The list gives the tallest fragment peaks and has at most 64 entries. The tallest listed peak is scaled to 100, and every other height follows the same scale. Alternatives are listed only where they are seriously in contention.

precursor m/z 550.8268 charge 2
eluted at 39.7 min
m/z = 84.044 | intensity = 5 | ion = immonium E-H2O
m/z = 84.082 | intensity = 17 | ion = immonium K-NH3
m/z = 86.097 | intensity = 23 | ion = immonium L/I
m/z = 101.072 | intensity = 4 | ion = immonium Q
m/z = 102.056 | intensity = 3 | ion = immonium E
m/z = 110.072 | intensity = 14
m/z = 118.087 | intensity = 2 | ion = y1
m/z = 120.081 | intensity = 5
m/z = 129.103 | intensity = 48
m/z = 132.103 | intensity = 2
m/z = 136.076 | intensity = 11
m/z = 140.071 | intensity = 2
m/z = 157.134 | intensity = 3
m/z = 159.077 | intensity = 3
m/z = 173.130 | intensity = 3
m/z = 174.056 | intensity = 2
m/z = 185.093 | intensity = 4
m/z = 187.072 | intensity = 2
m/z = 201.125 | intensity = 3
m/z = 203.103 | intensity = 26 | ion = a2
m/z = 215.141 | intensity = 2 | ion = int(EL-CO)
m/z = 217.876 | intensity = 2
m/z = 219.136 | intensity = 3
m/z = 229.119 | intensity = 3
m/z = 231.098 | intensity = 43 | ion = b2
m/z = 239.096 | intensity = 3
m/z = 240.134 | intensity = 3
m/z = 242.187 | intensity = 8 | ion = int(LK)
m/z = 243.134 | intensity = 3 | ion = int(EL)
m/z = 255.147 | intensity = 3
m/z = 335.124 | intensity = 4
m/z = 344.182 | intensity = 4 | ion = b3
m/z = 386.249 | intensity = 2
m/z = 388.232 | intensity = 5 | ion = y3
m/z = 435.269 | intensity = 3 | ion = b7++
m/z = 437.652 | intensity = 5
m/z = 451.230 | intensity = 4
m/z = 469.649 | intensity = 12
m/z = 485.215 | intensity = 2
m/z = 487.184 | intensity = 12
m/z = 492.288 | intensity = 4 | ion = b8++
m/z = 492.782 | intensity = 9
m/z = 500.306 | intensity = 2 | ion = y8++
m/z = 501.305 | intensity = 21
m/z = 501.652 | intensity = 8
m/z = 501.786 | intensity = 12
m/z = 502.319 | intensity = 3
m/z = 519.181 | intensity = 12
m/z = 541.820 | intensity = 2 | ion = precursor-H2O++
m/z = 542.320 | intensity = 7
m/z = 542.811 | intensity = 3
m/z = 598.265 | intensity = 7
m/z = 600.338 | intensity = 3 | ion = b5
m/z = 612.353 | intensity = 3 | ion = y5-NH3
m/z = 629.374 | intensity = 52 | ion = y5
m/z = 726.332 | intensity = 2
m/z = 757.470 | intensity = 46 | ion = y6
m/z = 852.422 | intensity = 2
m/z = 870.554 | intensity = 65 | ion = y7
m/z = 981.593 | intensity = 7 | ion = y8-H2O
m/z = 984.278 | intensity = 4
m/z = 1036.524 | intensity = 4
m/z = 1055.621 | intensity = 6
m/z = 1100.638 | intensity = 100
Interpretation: TELKQLRNV, confident, 99%
Chemical formula: C47H85N15O15; Precursor mass error: +3.7 ppm; Intensity explained: 48%; Precursor neutral mass: 1099.639 Da; Order taken from the database: none

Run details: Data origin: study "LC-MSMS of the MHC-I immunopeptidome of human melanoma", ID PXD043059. Organism of origin: Homo sapiens. Sample details: extract: MHC class I immunoprecipitated peptides. Proteolytic digestion was not part of the sample preparation. Spectra were acquired on orbitrap.